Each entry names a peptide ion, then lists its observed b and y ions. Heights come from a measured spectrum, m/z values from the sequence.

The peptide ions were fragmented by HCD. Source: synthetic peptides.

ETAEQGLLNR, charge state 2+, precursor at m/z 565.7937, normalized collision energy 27
175.119=7 [y1]
231.098=12 [b2]
289.162=26 [y2]
302.135=7 [b3]
350.709=7 [y6(2+)]
402.246=45 [y3]
415.230=4 [y7(2+)]
431.177=6 [b4]
450.749=5 [y8(2+)]
501.272=4 [y9(2+)]
515.330=13 [y4]
559.236=2 [b5]
572.352=100 [y5]
616.257=1 [b6]
700.410=57 [y6]
729.341=1 [b7]
829.453=25 [y7]
900.490=30 [y8]
1001.537=1 [y9]

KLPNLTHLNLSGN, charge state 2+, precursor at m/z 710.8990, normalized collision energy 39
133.061=100 [y1]
190.082=47 [y2]
242.186=59 [b2]
277.114=41 [y3]
390.198=12 [y4]
402.740=24 [b7(2+)]
459.282=12 [b8(2+)]
516.303=29 [b9(2+)]
754.384=29 [y7]
804.473=18 [b7]
855.432=6 [y8]
1031.600=6 [b9]
1179.612=24 [y11]

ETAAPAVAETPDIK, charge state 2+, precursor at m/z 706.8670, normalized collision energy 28
147.113=3 [y1]
231.098=8 [b2]
260.197=11 [y2]
302.135=42 [b3]
373.172=21 [b4]
470.225=1 [b5]
472.277=18 [y4]
520.785=61 [y10(2+)]
541.262=2 [b6]
556.303=7 [y11(2+)]
573.324=10 [y5]
640.330=3 [b7]
702.367=8 [y6]
711.367=1 [b8]
773.404=27 [y7]
872.472=15 [y8]
943.509=8 [y9]
1040.562=100 [y10]
1111.599=7 [y11]
1182.636=6 [y12]